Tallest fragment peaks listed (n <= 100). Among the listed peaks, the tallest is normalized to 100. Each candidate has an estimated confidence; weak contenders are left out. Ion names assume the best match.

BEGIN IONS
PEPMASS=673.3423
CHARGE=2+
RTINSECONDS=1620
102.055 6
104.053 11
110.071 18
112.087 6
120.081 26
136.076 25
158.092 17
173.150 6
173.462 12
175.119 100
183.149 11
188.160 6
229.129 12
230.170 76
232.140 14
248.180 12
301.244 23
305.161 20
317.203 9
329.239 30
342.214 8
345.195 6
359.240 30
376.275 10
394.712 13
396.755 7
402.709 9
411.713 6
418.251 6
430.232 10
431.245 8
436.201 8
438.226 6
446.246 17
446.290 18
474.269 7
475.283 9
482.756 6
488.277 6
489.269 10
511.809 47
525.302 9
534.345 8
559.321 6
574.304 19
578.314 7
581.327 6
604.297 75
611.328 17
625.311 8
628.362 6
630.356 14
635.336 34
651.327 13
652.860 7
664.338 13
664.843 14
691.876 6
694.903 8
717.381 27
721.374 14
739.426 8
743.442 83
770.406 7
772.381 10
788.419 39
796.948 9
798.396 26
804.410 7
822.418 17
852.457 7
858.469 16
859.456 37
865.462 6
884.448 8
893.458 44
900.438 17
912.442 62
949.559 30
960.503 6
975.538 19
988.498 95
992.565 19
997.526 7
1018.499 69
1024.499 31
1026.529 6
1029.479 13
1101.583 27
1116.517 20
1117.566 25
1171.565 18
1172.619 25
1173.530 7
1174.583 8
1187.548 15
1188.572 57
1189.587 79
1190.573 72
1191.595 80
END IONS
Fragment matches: y1 +R 175.12, y5 625.31, y6 +F 772.38, y7 +Q 900.44, y8 +E 1029.48, b1 +(tmt)-S 317.20, b2 +E 446.25, b3 +Q 574.30, b4 +F 721.37, b5 +T 822.42, b6 +A 893.46, b7 +M 1024.50, b8 +F 1171.57, y1-NH3 158.09, y2-NH3 305.16, y3-NH3 436.20, b5-H2O 804.41, a2 418.25, a6 865.46, parent-H2O++ 664.34, immonium E 102.06, immonium M 104.05, immonium R-NH3 112.09, immonium F 120.08, tag ion 230.17, parent-H2O++ isotope 664.84
Proposed peptide: (tmt)-SEQFTAMFR
Est. probability: 0.99
Formula: C57[13C]4H93N14[15N]O17S
Calculated monoisotopic mass: 1344.6699 Da
Share of listed intensity explained: 25%
Order not shown by the fragments: none

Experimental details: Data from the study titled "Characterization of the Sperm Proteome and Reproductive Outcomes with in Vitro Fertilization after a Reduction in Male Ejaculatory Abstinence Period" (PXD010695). Sample source (organism): Homo sapiens. Sample details: material: sperm from semen; clinical group: normal. Enzyme: trypsin. Recorded with HCD fragmentation (instrument: Orbitrap Fusion).